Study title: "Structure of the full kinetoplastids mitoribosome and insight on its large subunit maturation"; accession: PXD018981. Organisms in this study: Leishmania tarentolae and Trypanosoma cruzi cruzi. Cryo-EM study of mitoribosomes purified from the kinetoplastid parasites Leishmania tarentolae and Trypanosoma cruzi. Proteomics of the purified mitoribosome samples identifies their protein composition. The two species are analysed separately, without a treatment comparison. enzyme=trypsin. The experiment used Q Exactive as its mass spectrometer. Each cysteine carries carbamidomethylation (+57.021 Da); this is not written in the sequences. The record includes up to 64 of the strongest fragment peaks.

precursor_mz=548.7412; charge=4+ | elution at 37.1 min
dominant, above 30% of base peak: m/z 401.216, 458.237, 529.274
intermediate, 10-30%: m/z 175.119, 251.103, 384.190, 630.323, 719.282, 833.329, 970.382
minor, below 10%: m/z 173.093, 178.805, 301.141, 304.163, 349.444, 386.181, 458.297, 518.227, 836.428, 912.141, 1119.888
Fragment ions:
int(TA) 173.09
y_1 175.12
y_2 304.16
y_3-NH3 384.19
b_3 386.18
y_3 401.22
y_4 458.24
y_5 529.27
y_6 630.32
b_6 719.28
b_7 833.33
b_8 970.38
Likeliest peptide: NRDMSDNHKGEDYTAGPER
Match confidence: confident
Molecular formula: C87H134N30O35S
Monoisotopic mass: 2190.9349 Da
Precursor error: +0.4 ppm
Bond coverage: 10 of 18
Protein's organism: Leishmania tarentolae
Order not fixed by the main ion series: N1-D3, M4-D6, K9-Y13